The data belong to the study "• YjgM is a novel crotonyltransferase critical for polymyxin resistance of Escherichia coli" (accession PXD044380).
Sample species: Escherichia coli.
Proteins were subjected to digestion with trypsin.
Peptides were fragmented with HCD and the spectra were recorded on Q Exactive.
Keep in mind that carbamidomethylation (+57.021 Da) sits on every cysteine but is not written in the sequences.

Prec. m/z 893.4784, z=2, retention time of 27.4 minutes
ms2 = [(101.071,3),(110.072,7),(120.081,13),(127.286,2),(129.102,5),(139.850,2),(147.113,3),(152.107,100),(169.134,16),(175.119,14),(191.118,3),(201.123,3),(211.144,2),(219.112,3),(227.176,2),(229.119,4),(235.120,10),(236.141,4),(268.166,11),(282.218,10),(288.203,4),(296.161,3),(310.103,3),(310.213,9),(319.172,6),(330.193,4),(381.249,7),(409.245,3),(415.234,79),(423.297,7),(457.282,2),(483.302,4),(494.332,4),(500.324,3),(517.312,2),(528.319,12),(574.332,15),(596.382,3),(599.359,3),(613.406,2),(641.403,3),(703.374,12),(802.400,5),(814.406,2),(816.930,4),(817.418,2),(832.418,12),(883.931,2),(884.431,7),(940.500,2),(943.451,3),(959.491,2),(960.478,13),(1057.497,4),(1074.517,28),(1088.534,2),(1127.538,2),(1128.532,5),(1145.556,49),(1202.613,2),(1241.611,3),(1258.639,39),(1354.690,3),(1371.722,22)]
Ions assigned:
101.071 → Q immonium
120.081 → F immonium
175.119 → y1
191.118 → a2
219.112 → b2
227.176 → int. LL
268.166 → int. AK[+68.0262]
282.218 → int. K[+68.0262]L-CO
288.203 → y2
310.213 → int. K[+68.0262]L
381.249 → int. AK[+68.0262]L
415.234 → b3
423.297 → int. K[+68.0262]LL
494.332 → int. AK[+68.0262]LL
500.324 → a4
517.312 → y4
528.319 → b4
574.332 → y5
613.406 → a5
641.403 → b5
703.374 → y6
814.406 → y7-H2O
832.418 → y7
943.451 → y8-NH3
960.478 → y8
1057.497 → y9-NH3
1074.517 → y9
1127.538 → y10-H2O
1128.532 → y10-NH3
1145.556 → y10
1241.611 → y11-NH3
1258.639 → y11
1354.690 → y12-NH3
1371.722 → y12
Best match: FAK[+68.0262]LLANQEEGTQIR [good]
Molecular formula: C79H128N22O25
Calculated mass: 1784.9421 Da
Mass error: +0.1 ppm
Intensity explained: 65%
Bonds covered: 12 of 14
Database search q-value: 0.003
Source protein: Fe/S biogenesis protein NfuA (nfuA, P63022)
Species: Escherichia coli
Measured neutral mass: 1784.942 Da
Cleavage: one end was not made by the enzyme